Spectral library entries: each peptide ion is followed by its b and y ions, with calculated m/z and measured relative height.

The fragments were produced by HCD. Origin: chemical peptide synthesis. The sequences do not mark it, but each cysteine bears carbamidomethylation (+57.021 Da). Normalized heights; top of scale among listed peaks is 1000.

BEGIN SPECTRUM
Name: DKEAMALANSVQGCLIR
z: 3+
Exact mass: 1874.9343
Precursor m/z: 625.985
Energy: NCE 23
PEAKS
    175.119:100 = y1
    244.129:20 = b2
    281.163:20 = y4 2+
    288.203:60 = y2
    373.172:20 = b3
    373.703:130 = y6 2+
    415.707:30 = b8 2+
    423.237:40 = y7 2+
    466.753:30 = y8 2+
    516.245:270 = b10 2+
    523.774:30 = y9 2+
    559.293:30 = y10 2+
    561.318:50 = y4
    565.779:20 = b11 2+
    575.249:70 = b5
    618.339:520 = y5
    646.286:100 = b6
    746.398:1000 = y6
    759.371:200 = b7
    830.408:130 = b8
    845.466:160 = y7
    932.498:100 = y8
    944.451:80 = b9
    1031.483:140 = b10
    1046.541:90 = y9
END SPECTRUM

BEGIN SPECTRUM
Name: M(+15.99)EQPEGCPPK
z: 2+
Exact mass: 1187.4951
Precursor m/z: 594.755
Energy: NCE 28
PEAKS
    244.166:30 = y2
    277.085:220 = b2
    341.218:290 = y3
    392.687:50 = y7 2+
    405.144:400 = b3
    456.716:20 = y8 2+
    501.249:10 = y4
    558.270:70 = y5
    631.239:10 = b5
    687.313:30 = y6
    784.366:1000 = y7
    848.291:70 = b7
    912.424:120 = y8
    1041.467:30 = y9
END SPECTRUM

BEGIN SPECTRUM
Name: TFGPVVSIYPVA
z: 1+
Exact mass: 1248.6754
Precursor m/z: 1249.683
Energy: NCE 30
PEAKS
    286.176:1000 = y3
    306.145:170 = b3
    449.239:620 = y4
    502.266:580 = b5
    601.334:530 = b6
    688.366:350 = b7
    801.451:250 = b8
END SPECTRUM

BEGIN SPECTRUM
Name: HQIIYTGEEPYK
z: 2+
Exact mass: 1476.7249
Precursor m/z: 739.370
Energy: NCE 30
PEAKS
    147.113:150 = y1
    266.125:1000 = b2
    310.176:130 = y2
    379.209:380 = b3
    407.229:760 = y3
    492.293:210 = b4
    536.271:160 = y4
    655.356:100 = b5
    665.314:40 = y5
    722.336:400 = y6
    756.404:50 = b6
    813.425:30 = b7
    823.383:260 = y7
    942.468:110 = b8
    986.447:380 = y8
    1071.510:200 = b9
    1099.531:410 = y9
    1212.615:550 = y10
    1340.673:140 = y11
END SPECTRUM

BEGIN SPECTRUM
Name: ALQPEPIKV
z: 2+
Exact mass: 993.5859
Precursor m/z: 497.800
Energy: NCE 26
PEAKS
    118.086:20 = y1
    185.128:300 = b2
    246.181:150 = y2
    313.187:270 = b3
    341.710:30 = y6 2+
    405.740:70 = y7 2+
    456.318:280 = y4
    462.282:10 = y8 2+
    539.282:10 = b5
    585.361:20 = y5
    682.413:1000 = y6
    749.419:30 = b7
    810.472:80 = y7
END SPECTRUM

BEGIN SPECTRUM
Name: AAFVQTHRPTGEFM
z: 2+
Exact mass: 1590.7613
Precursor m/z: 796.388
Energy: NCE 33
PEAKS
    143.081:120 = b2
    150.058:90 = y1
    290.150:1000 = b3
    297.127:210 = y2
    389.218:200 = b4
    456.246:30 = b8 2+
    487.729:30 = y8 2+
    517.277:30 = b5
    538.253:50 = y9 2+
    555.296:40 = b10 2+
    583.807:40 = b11 2+
    602.282:90 = y10 2+
    618.325:30 = b6
    648.328:410 = b12 2+
    651.817:210 = y11 2+
    681.291:230 = y6
    721.862:130 = b13 2+
    725.351:260 = y12 2+
    755.383:50 = b7
    760.869:60 = y13 2+
    837.392:360 = y7
    911.485:250 = b8
    974.451:550 = y8
    1075.499:790 = y9
    1203.557:870 = y10
    1295.649:80 = b12
    1302.626:290 = y11
    1449.694:70 = y12
END SPECTRUM

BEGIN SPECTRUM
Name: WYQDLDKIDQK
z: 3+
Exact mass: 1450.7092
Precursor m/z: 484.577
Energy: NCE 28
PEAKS
    147.113:106 = y1
    252.145:11 = y4 2+
    275.171:489 = y2
    316.192:74 = y5 2+
    350.150:85 = b2
    373.706:53 = y6 2+
    390.198:149 = y3
    430.248:181 = y7 2+
    478.208:11 = b3
    487.761:128 = y8 2+
    503.282:170 = y4
    551.791:340 = y9 2+
    589.280:43 = b9 2+
    593.235:32 = b4
    631.377:96 = y5
    633.322:1000 = y10 2+
    653.309:43 = b10 2+
    746.404:106 = y6
    859.488:43 = y7
    974.515:170 = y8
END SPECTRUM

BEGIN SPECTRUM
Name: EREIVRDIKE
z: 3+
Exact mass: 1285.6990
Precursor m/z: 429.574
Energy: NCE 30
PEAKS
    148.060:400 = y1
    276.155:50 = y2
    286.151:20 = b2
    389.239:50 = y3
    392.227:40 = b6 2+
    415.194:30 = b3
    436.764:10 = y7 2+
    449.741:1000 = b7 2+
    501.285:10 = y8 2+
    506.283:210 = b8 2+
    528.278:30 = b4
    570.330:500 = b9 2+
    579.336:170 = y9 2+
END SPECTRUM

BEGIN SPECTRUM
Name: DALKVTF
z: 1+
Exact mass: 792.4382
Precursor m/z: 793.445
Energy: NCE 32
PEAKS
    166.086:20 = y1
    187.071:260 = b2
    267.134:60 = y2
    300.155:390 = b3
    366.202:10 = y3
    428.250:240 = b4
    494.297:240 = y4
    527.319:1000 = b5
    607.381:50 = y5
    628.366:220 = b6
END SPECTRUM

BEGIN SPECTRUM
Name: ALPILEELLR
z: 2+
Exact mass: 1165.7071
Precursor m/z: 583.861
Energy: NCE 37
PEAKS
    175.119:100 = y1
    185.128:60 = b2
    282.181:30 = b3
    288.203:30 = y2
    395.265:10 = b4
    401.287:70 = y3
    491.800:100 = y8 2+
    530.330:150 = y4
    659.372:300 = y5
    772.456:1000 = y6
    885.540:290 = y7
    982.593:310 = y8
END SPECTRUM

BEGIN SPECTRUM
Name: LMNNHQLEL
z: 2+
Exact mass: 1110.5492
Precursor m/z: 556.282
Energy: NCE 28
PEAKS
    132.102:576 = y1
    245.132:414 = b2
    261.145:151 = y2
    369.671:232 = b6 2+
    426.213:202 = b7 2+
    490.735:333 = b8 2+
    610.277:151 = b5
    639.346:172 = y5
    738.335:616 = b6
    753.389:61 = y6
    851.419:858 = b7
    867.432:1000 = y7
    980.462:788 = b8
    998.472:424 = y8
END SPECTRUM